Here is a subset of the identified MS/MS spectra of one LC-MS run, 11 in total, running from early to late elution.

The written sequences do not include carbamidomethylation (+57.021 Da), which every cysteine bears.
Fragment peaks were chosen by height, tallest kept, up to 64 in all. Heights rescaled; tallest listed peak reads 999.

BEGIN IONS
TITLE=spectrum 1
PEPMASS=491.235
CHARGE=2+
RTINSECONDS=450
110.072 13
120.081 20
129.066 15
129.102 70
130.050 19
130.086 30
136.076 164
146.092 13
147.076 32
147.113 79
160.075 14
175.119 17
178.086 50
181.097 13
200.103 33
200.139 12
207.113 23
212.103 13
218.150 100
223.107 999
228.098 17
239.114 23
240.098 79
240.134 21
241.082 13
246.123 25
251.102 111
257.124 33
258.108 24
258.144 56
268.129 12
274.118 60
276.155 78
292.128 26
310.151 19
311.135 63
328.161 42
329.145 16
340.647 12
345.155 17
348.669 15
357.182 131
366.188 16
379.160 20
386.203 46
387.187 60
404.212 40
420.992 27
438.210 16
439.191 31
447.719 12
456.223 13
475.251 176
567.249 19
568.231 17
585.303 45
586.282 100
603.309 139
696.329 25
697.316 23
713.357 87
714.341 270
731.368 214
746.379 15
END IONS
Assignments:
| m/z | ion |
|---|---|
| 147.113 | y_1 |
| 276.155 | y_2 |
| 404.212 | y_3 |
| 475.251 | y_4 |
| 603.309 | y_5 |
| 731.368 | y_6 |
| 366.188 | y_6 2+ |
| 447.719 | y_7 2+ |
| 251.102 | b_2 |
| 379.160 | b_3 |
| 129.102 | y_1-H2O |
| 130.086 | y_1-NH3 |
| 258.144 | y_2-H2O |
| 386.203 | y_3-H2O |
| 387.187 | y_3-NH3 |
| 585.303 | y_5-H2O |
| 586.282 | y_5-NH3 |
| 713.357 | y_6-H2O |
| 714.341 | y_6-NH3 |
| 357.182 | y_6-H2O 2+ |
| 223.107 | a_2 |
| 200.103 | QA internal |
| 240.098 | QE-H2O internal |
| 257.124 | QQ internal |
| 258.108 | QE internal |
| 292.128 | YQ internal |
| 311.135 | AQE-H2O internal |
| 328.161 | QQA internal |
| 329.145 | AQE internal |
| 456.223 | QQAQ internal |
| 136.076 | immonium Y |
Peptide: SYQQAQEK
Assignment confidence: 0.99
Theoretical neutral mass: 980.4563 Da

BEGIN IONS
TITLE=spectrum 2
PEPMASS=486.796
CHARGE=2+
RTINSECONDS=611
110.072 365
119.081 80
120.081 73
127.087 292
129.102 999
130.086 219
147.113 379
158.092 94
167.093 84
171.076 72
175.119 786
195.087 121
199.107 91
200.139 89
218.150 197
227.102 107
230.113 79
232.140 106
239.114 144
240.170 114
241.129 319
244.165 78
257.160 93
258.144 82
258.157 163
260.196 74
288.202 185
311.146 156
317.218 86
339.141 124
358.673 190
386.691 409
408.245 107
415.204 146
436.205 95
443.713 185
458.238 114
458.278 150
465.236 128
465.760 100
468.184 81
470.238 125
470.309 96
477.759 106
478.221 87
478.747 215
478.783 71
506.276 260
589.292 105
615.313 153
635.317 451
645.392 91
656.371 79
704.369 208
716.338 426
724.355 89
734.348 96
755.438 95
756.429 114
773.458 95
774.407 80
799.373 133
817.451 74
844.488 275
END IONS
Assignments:
| m/z | ion |
|---|---|
| 147.113 | y_1 |
| 218.150 | y_2 |
| 317.218 | y_3 |
| 645.392 | y_6 |
| 844.488 | y_8 |
| 200.139 | b_2 |
| 656.371 | b_6 |
| 755.438 | b_7 |
| 129.102 | y_1-H2O |
| 130.086 | y_1-NH3 |
| 756.429 | y_7-NH3 |
Peptide: KAQSLQVAK
Assignment confidence: 0.99
Theoretical neutral mass: 971.5764 Da

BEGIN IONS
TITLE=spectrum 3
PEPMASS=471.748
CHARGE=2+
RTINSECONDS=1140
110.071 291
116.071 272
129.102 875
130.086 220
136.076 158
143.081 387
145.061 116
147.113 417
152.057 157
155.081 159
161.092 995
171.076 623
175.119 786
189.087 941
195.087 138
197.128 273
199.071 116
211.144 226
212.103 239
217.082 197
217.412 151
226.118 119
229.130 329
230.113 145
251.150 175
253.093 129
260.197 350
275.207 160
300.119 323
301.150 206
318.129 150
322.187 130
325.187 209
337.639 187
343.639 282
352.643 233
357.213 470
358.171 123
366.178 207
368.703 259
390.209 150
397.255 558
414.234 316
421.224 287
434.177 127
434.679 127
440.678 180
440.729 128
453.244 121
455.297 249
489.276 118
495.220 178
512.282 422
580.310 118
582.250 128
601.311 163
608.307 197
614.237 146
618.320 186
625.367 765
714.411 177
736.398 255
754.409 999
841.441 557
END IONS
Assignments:
| m/z | ion |
|---|---|
| 147.113 | y_1 |
| 260.197 | y_2 |
| 397.255 | y_3 |
| 512.282 | y_4 |
| 625.367 | y_5 |
| 754.409 | y_6 |
| 841.441 | y_7 |
| 421.224 | y_7 2+ |
| 189.087 | b_2 |
| 318.129 | b_3 |
| 129.102 | y_1-H2O |
| 130.086 | y_1-NH3 |
| 736.398 | y_6-H2O |
| 368.703 | y_6-H2O 2+ |
| 171.076 | b_2-H2O |
| 300.119 | b_3-H2O |
| 161.092 | a_2 |
| 199.071 | SE-H2O internal |
| 217.082 | SE internal |
| 251.150 | HL internal |
| 253.093 | DH internal |
| 366.178 | IDH internal |
| 495.220 | EIDH internal |
| 110.071 | immonium H |
Peptide: TSEIDHLK
Assignment confidence: 0.99
Theoretical neutral mass: 941.4818 Da

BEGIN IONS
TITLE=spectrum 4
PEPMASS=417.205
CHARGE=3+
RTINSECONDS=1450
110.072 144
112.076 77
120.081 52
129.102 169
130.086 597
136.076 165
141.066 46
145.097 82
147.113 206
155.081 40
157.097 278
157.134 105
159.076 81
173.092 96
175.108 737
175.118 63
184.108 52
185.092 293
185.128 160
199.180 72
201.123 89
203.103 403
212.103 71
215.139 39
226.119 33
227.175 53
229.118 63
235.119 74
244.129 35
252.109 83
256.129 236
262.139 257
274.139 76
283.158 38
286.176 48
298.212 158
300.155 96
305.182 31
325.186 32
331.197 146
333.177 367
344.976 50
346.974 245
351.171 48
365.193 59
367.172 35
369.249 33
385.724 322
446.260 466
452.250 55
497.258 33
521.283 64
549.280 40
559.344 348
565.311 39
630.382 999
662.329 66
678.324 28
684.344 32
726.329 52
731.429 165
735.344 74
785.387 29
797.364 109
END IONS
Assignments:
| m/z | ion |
|---|---|
| 147.113 | y_1 |
| 305.182 | y_3 |
| 452.250 | y_4 |
| 159.076 | b_2 |
| 367.172 | b_4 |
| 129.102 | y_1-H2O |
| 130.086 | y_1-NH3 |
| 141.066 | b_2-H2O |
| 110.072 | immonium H |
| 120.081 | immonium F |
Peptide: SAHAMATQFGTK
Assignment confidence: 0.90
Theoretical neutral mass: 1248.5921 Da
Probably mixed in: TTAILADK/2 at m/z 416.74, with b_2 203.103, y_2 262.139, b_3 274.139, y_3 333.177, y_4 446.260, y_5 559.344, y_6 630.382, y_7 731.429

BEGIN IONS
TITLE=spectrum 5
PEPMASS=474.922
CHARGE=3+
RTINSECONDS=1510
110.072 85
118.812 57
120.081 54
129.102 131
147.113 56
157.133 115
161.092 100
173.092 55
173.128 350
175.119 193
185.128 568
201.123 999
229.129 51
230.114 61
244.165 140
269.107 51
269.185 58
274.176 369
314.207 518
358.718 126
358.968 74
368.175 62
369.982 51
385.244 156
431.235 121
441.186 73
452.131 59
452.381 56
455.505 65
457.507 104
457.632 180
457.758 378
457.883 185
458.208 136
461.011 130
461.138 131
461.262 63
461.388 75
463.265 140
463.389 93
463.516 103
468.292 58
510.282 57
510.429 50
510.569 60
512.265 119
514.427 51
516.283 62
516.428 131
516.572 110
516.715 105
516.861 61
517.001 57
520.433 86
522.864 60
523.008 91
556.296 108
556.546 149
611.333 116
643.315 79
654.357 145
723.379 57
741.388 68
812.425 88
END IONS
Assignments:
| m/z | ion |
|---|---|
| 147.113 | y_1 |
| 244.165 | y_2 |
| 512.265 | y_4 |
| 611.333 | y_5 |
| 468.292 | b_4 |
| 654.357 | b_6 |
| 741.388 | b_7 |
| 812.425 | b_8 |
| 129.102 | y_1-H2O |
| 175.119 | b_3-H2O 2+ |
| 723.379 | b_7-H2O |
| 110.072 | immonium H |
Peptide: RPITADSAVMHPK
Assignment confidence: 0.90
Theoretical neutral mass: 1421.7449 Da

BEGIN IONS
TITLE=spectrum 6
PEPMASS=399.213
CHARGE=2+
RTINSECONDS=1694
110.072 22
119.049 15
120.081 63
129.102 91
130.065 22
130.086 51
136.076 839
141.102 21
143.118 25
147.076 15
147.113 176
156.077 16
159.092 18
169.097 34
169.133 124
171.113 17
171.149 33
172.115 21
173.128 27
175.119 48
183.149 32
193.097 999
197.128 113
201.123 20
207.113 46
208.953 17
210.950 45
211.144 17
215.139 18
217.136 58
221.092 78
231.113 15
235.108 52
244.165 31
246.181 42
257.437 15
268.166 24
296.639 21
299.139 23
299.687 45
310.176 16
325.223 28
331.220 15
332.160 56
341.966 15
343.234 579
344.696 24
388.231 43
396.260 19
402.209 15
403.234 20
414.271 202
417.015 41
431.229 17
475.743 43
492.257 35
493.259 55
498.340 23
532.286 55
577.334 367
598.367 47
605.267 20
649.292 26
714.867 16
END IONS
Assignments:
| m/z | ion |
|---|---|
| 147.113 | y_1 |
| 246.181 | y_2 |
| 343.234 | y_3 |
| 414.271 | y_4 |
| 577.334 | y_5 |
| 221.092 | b_2 |
| 129.102 | y_1-H2O |
| 130.086 | y_1-NH3 |
| 325.223 | y_3-H2O |
| 396.260 | y_4-H2O |
| 193.097 | a_2 |
| 141.102 | AP-CO internal |
| 169.097 | AP internal |
| 169.133 | PV-CO internal |
| 197.128 | PV internal |
| 207.113 | YA-CO internal |
| 235.108 | YA internal |
| 268.166 | APV internal |
| 332.160 | YAP internal |
| 431.229 | YAPV internal |
| 136.076 | immonium Y |
Peptide: GYYAPVK
Assignment confidence: 0.99
Theoretical neutral mass: 796.4119 Da

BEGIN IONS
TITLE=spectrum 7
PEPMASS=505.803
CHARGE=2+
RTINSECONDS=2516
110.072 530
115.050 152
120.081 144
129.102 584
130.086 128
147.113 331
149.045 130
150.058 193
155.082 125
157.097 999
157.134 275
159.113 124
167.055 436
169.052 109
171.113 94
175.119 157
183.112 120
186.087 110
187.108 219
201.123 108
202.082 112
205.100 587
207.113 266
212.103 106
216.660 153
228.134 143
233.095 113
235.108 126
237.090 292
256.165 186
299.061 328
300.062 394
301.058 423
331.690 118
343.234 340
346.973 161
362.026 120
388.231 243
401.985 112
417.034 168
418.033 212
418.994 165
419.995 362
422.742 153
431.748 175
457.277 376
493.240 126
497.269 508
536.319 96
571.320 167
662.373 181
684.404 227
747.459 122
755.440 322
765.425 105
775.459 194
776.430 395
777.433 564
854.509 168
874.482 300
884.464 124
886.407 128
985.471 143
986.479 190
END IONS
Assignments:
| m/z | ion |
|---|---|
| 147.113 | y_1 |
| 457.277 | y_4 |
| 571.320 | y_5 |
| 684.404 | y_6 |
| 755.440 | y_7 |
| 854.509 | y_8 |
| 157.097 | b_2 |
| 256.165 | b_3 |
| 765.425 | b_8 |
| 130.086 | y_1-NH3 |
| 536.319 | b_6-H2O |
| 129.102 | a_2 |
Peptide: GVVALNPNVK
Assignment confidence: 0.99
Theoretical neutral mass: 1009.5920 Da

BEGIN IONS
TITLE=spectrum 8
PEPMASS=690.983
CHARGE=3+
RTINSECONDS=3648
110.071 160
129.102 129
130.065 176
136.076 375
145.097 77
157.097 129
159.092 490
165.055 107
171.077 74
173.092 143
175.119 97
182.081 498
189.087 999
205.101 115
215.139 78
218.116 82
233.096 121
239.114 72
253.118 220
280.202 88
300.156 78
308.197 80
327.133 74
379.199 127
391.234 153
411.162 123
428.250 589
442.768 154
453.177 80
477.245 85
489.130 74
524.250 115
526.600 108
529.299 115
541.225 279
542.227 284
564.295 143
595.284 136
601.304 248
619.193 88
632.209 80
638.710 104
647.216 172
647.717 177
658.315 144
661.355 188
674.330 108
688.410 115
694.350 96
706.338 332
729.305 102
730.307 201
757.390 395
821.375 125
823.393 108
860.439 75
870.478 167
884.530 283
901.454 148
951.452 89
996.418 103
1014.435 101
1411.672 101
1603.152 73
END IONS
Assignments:
| m/z | ion |
|---|---|
| 428.250 | y_4 |
| 529.299 | y_5 |
| 757.390 | y_7 |
| 379.199 | y_7 2+ |
| 233.096 | b_2 |
| 1014.435 | b_10 |
| 129.102 | y_1-H2O |
| 157.097 | y_3-H2O 2+ |
| 996.418 | b_10-H2O |
| 205.101 | a_2 |
| 110.071 | immonium H |
| 159.092 | immonium W |
Peptide: TMITHNDGGSWNPMTPPSK
Assignment confidence: 0.90
Theoretical neutral mass: 2069.9299 Da

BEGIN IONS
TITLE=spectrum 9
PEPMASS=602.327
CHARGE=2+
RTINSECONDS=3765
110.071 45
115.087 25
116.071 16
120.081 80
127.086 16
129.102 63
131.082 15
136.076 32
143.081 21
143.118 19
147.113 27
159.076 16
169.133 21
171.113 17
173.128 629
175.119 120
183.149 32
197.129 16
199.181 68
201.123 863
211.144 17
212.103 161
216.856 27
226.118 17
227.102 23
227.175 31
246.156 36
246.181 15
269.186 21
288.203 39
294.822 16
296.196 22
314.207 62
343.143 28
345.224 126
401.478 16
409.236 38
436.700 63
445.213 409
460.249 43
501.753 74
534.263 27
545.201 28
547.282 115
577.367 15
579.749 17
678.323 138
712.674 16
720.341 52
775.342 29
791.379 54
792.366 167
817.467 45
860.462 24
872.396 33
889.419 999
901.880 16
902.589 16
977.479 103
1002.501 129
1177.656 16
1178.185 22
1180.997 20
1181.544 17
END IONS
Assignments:
| m/z | ion |
|---|---|
| 175.119 | y_1 |
| 246.156 | y_2 |
| 534.263 | y_5 |
| 720.341 | y_6 |
| 791.379 | y_7 |
| 977.479 | y_9 |
| 227.175 | b_2 |
| 314.207 | b_3 |
| 296.196 | b_3-H2O |
| 199.181 | a_2 |
Peptide: IISVAWSSNAR
Assignment confidence: 0.90
Theoretical neutral mass: 1202.6408 Da
Probably mixed in: TVIPNMSDVAR/2 at m/z 601.81, with b_2 201.123, y_3 345.224, y_4 460.249, y_5 547.282, y_6 678.323, y_7 792.366, y_8 889.419, y_9 1002.501

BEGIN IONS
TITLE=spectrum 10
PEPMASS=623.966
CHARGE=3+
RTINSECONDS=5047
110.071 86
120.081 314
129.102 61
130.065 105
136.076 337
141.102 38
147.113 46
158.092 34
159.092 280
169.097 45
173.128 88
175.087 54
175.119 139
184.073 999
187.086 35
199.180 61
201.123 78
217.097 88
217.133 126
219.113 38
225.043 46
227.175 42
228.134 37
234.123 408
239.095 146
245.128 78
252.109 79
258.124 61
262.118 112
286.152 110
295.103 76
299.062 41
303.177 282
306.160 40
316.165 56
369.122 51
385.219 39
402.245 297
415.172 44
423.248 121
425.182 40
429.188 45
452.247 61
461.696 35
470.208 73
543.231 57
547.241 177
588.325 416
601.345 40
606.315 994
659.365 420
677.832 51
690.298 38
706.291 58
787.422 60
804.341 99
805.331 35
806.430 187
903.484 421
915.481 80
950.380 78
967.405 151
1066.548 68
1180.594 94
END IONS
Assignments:
| m/z | ion |
|---|---|
| 175.119 | y_1 |
| 303.177 | y_3 |
| 402.245 | y_4 |
| 588.325 | y_5 |
| 659.365 | y_6 |
| 806.430 | y_7 |
| 903.484 | y_8 |
| 452.247 | y_8 2+ |
| 1066.548 | y_9 |
| 1180.594 | y_10 |
| 262.118 | b_2 |
| 425.182 | b_3 |
| 690.298 | b_5 |
| 804.341 | b_6 |
| 967.405 | b_7 |
| 158.092 | y_1-NH3 |
| 286.152 | y_3-NH3 |
| 385.219 | y_4-NH3 |
| 950.380 | b_7-NH3 |
| 234.123 | a_2 |
| 217.133 | PF-CO internal |
| 219.113 | FA internal |
| 228.134 | VGA internal |
| 245.128 | PF internal |
| 252.109 | HN internal |
| 258.124 | AW internal |
| 316.165 | PFA internal |
| 415.172 | HNY internal |
| 429.188 | YQH internal |
| 543.231 | YQHN internal |
| 110.071 | immonium H |
| 120.081 | immonium F |
| 136.076 | immonium Y |
| 159.092 | immonium W |
Peptide: NFYQHNYPFAWVGAR
Assignment confidence: 0.99
Theoretical neutral mass: 1868.8747 Da

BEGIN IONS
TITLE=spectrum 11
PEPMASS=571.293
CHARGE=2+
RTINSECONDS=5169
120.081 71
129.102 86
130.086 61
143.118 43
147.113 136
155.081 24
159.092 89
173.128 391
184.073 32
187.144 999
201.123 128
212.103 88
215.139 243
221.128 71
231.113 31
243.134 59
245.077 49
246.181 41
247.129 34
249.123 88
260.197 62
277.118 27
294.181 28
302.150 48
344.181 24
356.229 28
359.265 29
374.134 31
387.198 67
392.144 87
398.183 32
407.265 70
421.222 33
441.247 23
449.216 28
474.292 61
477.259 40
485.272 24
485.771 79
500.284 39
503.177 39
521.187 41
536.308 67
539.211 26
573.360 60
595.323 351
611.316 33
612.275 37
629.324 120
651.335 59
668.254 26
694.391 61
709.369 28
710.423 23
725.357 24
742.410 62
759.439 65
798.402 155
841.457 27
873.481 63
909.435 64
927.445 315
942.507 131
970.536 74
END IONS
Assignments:
| m/z | ion |
|---|---|
| 147.113 | y_1 |
| 260.197 | y_2 |
| 407.265 | y_3 |
| 536.308 | y_4 |
| 651.335 | y_5 |
| 798.402 | y_6 |
| 927.445 | y_7 |
| 215.139 | b_2 |
| 344.181 | b_3 |
| 129.102 | y_1-H2O |
| 130.086 | y_1-NH3 |
| 909.435 | y_7-H2O |
| 187.144 | a_2 |
| 243.134 | LE internal |
| 245.077 | DE internal |
| 249.123 | EF-CO internal |
| 277.118 | EF internal |
| 374.134 | EFD-H2O internal |
| 392.144 | EFD internal |
| 521.187 | EFDE internal |
| 539.211 | FDEF internal |
| 120.081 | immonium F |
Peptide: TLEFDEFLK
Assignment confidence: 0.99
Theoretical neutral mass: 1140.5703 Da
Probably mixed in: TVTFVPGFFK/2 at m/z 571.82, with b_2 201.123, y_2 294.181, y_3 441.247, y_5 595.323, y_6 694.391, y_7 841.457, y_8 942.507

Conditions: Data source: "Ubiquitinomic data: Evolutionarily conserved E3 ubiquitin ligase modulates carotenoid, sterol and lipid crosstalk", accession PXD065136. Species sampled: Phaffia rhodozyma. The study asks how the E3 ubiquitin ligase PTR1 regulates carotenoid, sterol and lipid metabolism in the astaxanthin-producing yeast Xanthophyllomyces dendrorhous. Ubiquitinated peptides from wild-type strain CBS 6938 cells were compared with those from a PTR1-disrupted mutant. enzyme=trypsin. Which instrument and fragmentation? Q Exactive HF-X and HCD.